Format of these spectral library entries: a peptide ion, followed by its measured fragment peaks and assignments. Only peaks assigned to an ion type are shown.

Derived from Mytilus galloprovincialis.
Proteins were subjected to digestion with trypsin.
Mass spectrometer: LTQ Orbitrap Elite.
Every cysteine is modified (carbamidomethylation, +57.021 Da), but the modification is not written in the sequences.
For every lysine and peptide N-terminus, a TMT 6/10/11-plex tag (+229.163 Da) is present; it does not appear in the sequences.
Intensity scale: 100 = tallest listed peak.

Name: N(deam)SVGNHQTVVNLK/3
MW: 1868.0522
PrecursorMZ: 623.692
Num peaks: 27
101.071 7 immonium Q
110.071 89 immonium H
214.119 3 internal-VN
230.170 59 tag ion
252.109 2 internal-NH
266.125 6 internal-HQ
345.197 41 b1
376.276 38 y1
432.230 8 b2
489.360 19 y2
503.301 5 a3
531.297 9 b3
534.769 3 b8^2+
586.378 2 y3-17
588.319 22 b4
603.403 37 y3
674.368 30 a5
702.363 100 b5
702.471 32 y4
801.539 12 y5
811.425 21 a6
822.394 4 b6-17
839.419 37 b6
902.587 16 y6
950.452 11 b7-17
967.471 15 b7
1050.517 14 b8-18
Posterior probability: 99%

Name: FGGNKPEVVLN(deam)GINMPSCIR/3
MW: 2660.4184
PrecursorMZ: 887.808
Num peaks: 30
175.118 18 y1
230.168 61 tag ion
285.153 5 internal-GIN
288.200 3 y2
326.169 5 internal-PEV
327.110 7 internal-PSC-18
345.119 7 internal-PSC
349.241 7 a1
377.236 6 b1
458.203 4 internal-PSCI
481.790 5 b5^2+
577.324 4 a4
605.321 6 b4
615.287 15 y5-17
632.316 14 y5
763.349 5 y6
860.365 4 y7-17
877.397 8 y7
1030.465 4 y9-17
1047.499 100 y9
1145.495 4 y10-17
1162.528 39 y10
1188.677 29 b7
1275.605 12 y11
1287.737 20 b8
1374.662 8 y12
1386.795 12 b9
1473.727 5 y13
1499.880 8 b10
1699.837 17 y15
Posterior probability: 99%

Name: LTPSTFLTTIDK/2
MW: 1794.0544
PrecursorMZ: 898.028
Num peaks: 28
120.080 6 immonium F
230.168 100 tag ion
268.127 8 internal-TPS-18
286.137 6 internal-TPS
315.257 29 a1
343.252 44 b1
376.273 32 y1
416.305 9 a2
426.289 4 b2-18
433.206 4 internal-PSTF
444.298 26 b2
491.299 11 y2
604.382 3 y3
628.383 4 b4
687.419 3 y4-18
705.427 9 y4
729.428 11 b5
806.476 10 y5
848.503 5 a6
876.493 7 b6
919.557 5 y6
961.577 3 a7
989.577 8 b7
1066.621 6 y7
1090.622 4 b8
1167.659 3 y8
1173.660 4 b9-18
1351.741 8 y10
Posterior probability: 99%